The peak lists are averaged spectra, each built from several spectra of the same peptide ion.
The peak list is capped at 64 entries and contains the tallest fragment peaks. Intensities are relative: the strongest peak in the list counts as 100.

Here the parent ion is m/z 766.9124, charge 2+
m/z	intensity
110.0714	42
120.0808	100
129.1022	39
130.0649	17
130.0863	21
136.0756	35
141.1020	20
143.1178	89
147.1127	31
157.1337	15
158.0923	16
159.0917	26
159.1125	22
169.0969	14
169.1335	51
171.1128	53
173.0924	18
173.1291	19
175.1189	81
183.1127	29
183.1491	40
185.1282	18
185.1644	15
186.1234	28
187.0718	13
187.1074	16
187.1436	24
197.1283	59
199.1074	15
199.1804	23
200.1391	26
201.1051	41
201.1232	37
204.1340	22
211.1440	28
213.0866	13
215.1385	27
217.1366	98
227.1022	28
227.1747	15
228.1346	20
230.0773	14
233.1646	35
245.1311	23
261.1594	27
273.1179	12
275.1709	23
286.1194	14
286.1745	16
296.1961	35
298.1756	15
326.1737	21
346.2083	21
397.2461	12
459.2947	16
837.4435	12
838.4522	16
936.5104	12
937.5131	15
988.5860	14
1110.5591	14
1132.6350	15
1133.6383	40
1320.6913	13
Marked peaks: y1 +K 147.1127 | y2 +G 204.1340 | y3 +A 275.1709 | y4 +A 346.2083 | y5 +L 459.2947 | y10 988.5860 | b2 +ML 245.1311 | y1-H2O 129.1022 | y1-NH3 130.0863 | y2-H2O 186.1234 | y2-NH3 187.1074 | a2 217.1366
Sequence: MLN[Deamidated]NAMSVVILAAGK - toss-up; alternatively MLNN[Deamidated]AMSVVILAAGK - toss-up
The doubt is over which residue is modified.
Protein: Bifunctional protein GlmU (glmU, P0ACC7); Position in protein: 1-15; Protein's organism: Escherichia coli

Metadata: Organism(s): Escherichia coli. The spectra were recorded with HCD fragmentation.